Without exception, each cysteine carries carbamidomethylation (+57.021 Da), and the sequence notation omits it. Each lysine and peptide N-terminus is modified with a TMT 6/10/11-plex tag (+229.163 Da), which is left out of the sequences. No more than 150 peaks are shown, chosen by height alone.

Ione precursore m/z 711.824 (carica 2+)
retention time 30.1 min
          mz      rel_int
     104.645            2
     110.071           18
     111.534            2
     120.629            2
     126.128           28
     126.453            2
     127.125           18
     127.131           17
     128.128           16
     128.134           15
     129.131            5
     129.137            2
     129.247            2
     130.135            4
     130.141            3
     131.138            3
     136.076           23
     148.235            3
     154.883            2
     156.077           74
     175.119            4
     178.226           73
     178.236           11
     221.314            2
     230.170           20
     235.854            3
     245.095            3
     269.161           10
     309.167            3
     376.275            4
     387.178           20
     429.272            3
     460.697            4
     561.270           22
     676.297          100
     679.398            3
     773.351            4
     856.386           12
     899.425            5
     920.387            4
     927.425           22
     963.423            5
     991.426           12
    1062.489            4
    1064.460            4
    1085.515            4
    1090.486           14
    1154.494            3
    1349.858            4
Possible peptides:
#1 ESDDPM[Oxidation]AYIH (prob. 0.98)
Modifications: oxidation on M6
Formula: C58[13C]4H92N13[15N]O22S
Calculated mass: 1421.6336 Da
Backbone bonds with an ion: 7 of 9
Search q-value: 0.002
Peptide ends: one end was not made by the enzyme
Stretches of unproven order: E1-D3
What each peak is: immonium H = 110.071, reporter = 126.128, reporter = 127.125, reporter = 127.131, reporter = 128.128, reporter = 128.134, reporter = 129.131, reporter = 129.137, reporter = 130.135, reporter = 130.141, reporter = 131.138, immonium Y = 136.076, y1 = 156.077, intact tag = 230.170, int. PM[Oxidation] = 245.095, y2 = 269.161, b3 = 561.270, b4 = 676.297, b5 = 773.351, b6-CH4SO = 856.386, b6 = 920.387, b7-CH4SO = 927.425, a7 = 963.423, b7 = 991.426, b8-CH4SO = 1090.486, b8 = 1154.494

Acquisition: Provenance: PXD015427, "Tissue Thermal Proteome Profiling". The sample analysed here came from Rattus norvegicus. Protein digestion was performed with trypsin. Recorded with HCD fragmentation (instrument: Q Exactive).